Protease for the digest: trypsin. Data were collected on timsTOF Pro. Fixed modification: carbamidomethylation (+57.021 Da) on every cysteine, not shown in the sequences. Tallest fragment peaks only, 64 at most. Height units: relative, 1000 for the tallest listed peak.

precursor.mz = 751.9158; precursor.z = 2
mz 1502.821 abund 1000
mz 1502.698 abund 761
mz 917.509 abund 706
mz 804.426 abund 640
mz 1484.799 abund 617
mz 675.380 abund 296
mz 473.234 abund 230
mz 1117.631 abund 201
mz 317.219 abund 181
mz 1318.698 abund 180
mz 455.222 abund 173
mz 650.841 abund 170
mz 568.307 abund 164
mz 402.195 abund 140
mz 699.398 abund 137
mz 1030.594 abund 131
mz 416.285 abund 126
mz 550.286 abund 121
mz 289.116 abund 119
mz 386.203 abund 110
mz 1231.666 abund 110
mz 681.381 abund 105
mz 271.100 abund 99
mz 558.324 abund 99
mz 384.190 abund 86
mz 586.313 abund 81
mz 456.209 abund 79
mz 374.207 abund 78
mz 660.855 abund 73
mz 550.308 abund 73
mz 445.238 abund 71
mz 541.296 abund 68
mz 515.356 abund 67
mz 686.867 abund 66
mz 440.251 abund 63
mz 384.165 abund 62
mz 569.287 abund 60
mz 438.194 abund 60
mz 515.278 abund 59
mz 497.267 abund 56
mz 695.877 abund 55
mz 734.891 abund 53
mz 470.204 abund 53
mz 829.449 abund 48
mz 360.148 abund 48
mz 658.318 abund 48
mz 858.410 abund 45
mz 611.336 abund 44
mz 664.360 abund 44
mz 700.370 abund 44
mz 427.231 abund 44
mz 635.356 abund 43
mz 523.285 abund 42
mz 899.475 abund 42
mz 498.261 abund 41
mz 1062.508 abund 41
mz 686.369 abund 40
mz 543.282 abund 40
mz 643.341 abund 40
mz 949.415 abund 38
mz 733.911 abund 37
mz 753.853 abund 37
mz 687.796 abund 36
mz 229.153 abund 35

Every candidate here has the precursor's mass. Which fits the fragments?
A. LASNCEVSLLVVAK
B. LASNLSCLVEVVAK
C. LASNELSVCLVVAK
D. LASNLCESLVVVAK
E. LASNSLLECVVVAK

LASNSLLECVVVAK, listed as E. Ion types: b and y; matched: 6 for A, 8 for B, 6 for C, 7 for D and 14 for E.

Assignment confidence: 0.99
Peak annotations: 271.100 [int. SNS-H2O]; 289.116 [int. SNS]; 317.219 [y3]; 360.148 [int. ASNS]; 386.203 [b4]; 402.195 [int. SNSL]; 416.285 [y4]; 445.238 [a5]; 455.222 [b5-H2O]; 456.209 [b5-NH3]; 473.234 [b5]; 515.356 [y5]; 550.308 [y10-H2O²⁺]; 558.324 [a6]; 568.307 [b6-H2O]; 569.287 [b6-NH3]; 586.313 [b6]; 650.841 [y12-H2O²⁺]; 675.380 [y6]; 681.381 [b7-H2O]; 686.369 [y13-H2O²⁺]; 686.867 [y13-NH3²⁺]; 699.398 [b7]; 804.426 [y7]; 917.509 [y8]; 1030.594 [y9]; 1117.631 [y10]; 1231.666 [y11]; 1318.698 [y12]; 1502.821 [parent]